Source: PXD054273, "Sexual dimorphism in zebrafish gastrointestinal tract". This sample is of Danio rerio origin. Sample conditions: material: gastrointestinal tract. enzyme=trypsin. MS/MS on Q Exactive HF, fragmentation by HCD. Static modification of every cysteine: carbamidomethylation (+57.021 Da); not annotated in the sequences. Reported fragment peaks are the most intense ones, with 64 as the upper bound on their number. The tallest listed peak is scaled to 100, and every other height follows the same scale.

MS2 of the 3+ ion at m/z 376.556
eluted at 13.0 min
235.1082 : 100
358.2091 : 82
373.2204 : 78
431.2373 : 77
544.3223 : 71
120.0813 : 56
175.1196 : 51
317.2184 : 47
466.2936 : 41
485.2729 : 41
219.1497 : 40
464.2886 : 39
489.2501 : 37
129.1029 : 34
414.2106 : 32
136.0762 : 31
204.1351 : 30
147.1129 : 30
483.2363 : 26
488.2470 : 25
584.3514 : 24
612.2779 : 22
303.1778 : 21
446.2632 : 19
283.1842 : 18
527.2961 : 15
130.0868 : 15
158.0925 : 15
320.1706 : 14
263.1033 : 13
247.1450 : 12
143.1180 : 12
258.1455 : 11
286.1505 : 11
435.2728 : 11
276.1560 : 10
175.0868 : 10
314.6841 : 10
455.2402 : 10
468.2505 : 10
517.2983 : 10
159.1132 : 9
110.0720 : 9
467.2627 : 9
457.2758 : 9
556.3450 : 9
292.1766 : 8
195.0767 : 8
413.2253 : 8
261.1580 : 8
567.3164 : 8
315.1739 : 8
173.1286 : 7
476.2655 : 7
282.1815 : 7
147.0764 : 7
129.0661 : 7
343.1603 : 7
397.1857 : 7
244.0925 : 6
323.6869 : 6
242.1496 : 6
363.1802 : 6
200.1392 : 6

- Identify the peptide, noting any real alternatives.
  KLNEVLQQR
Reliability: 99%

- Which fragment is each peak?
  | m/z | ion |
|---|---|
| 431.2373 | y3 |
| 544.3223 | y4 |
| 175.1196 | y1 |
| 485.2729 | b4 |
| 414.2106 | y3-NH3 |
| 303.1778 | y2 |
| 527.2961 | y4-NH3 |
| 158.0925 | y1-NH3 |
| 286.1505 | y2-NH3 |
| 468.2505 | b4-NH3 |
| 467.2627 | b4-H2O |
| 457.2758 | a4 |
| 413.2253 | y3-H2O |
| 567.3164 | b5-NH3 |
| 343.1603 | int(NEV) |